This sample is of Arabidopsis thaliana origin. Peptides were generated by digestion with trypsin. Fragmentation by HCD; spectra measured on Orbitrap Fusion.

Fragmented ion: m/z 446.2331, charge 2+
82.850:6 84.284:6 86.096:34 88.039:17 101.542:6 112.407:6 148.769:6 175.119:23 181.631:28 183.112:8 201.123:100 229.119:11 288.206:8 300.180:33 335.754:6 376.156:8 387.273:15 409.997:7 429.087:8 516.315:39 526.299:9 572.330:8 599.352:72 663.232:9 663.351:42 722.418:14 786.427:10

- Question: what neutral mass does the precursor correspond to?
  890.452 Da, found by subtracting 1.00728 from the m/z and multiplying the difference by 2.

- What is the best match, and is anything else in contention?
  DIM[Oxidation]EVLR
ID confidence: secure, 99%
Could also be: none

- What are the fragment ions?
  175.119 [y1 +R] | 288.206 [y2 +L] | 387.273 [y3 +V] | 516.315 [y4 +E] | 663.351 [y5 +M[Oxidation]] | 229.119 [b2 +DI] | 376.156 [b3 +M[Oxidation]] | 599.352 [y5-CH4SO] | 88.039 [a1] | 201.123 [a2] | 86.096 [imm L/I]

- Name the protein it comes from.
  ADP-ribosyl cyclase/cyclic ADP-ribose hydrolase (AXX17_At5g17400, A0A178UPI3), residues 422 to 428; number of other genes with the same peptide: 6.